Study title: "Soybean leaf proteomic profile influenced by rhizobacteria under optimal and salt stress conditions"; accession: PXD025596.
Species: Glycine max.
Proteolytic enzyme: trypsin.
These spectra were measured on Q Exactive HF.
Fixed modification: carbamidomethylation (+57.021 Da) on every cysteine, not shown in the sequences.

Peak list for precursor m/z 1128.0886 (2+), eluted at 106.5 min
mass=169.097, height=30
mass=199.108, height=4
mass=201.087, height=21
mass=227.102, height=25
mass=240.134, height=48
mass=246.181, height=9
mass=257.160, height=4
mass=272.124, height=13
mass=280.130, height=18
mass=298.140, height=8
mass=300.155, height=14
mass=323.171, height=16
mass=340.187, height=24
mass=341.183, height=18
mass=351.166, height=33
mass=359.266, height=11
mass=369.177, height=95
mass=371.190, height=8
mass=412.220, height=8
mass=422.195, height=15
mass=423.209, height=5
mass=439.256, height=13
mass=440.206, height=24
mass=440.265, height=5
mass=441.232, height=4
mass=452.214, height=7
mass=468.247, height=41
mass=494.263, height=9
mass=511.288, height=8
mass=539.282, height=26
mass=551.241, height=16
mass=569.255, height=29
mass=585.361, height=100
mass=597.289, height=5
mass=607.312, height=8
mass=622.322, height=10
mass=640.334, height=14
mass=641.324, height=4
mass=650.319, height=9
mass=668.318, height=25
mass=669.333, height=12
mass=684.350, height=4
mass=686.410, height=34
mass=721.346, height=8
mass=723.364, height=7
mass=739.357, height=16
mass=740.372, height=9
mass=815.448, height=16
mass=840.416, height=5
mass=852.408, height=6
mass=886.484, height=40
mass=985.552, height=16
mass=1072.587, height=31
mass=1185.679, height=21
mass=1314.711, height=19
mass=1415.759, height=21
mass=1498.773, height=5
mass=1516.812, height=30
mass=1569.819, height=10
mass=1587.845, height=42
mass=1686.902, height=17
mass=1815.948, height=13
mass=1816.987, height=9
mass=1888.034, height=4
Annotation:
246.181 y2
359.266 y3
585.361 y5
686.410 y6
815.448 y7
886.484 y8
985.552 y9
1072.587 y10
1185.679 y11
1314.711 y12
1415.759 y13
1516.812 y14
1587.845 y15
1686.902 y16
1815.948 y17
201.087 b2
298.140 b3
369.177 b4
440.206 b5
569.255 b6
668.318 b7
739.357 b8
840.416 b9
1498.773 y14-H2O
1569.819 y15-H2O
280.130 b3-H2O
351.166 b4-H2O
422.195 b5-H2O
551.241 b6-H2O
650.319 b7-H2O
721.346 b8-H2O
341.183 a4
412.220 a5
169.097 int(AP)
199.108 int(TP)
227.102 int(PE)
240.134 int(APA)
272.124 int(AAE)
300.155 int(AEV)
340.187 int(PEI)
371.190 int(AAEV)
439.256 int(PEIV)
441.232 int(TPEI)
468.247 int(PAAEV)
539.282 int(PAAEVA)
Likeliest peptide: EAPAAEVATTELSVAETPEIVK (0.99)
PTMs: none | Chemical formula: C98H163N23O37 | Bonds covered: 18 of 21 | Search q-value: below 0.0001 | Order not shown by the fragments: E1-A2, P18-E19, V21-K22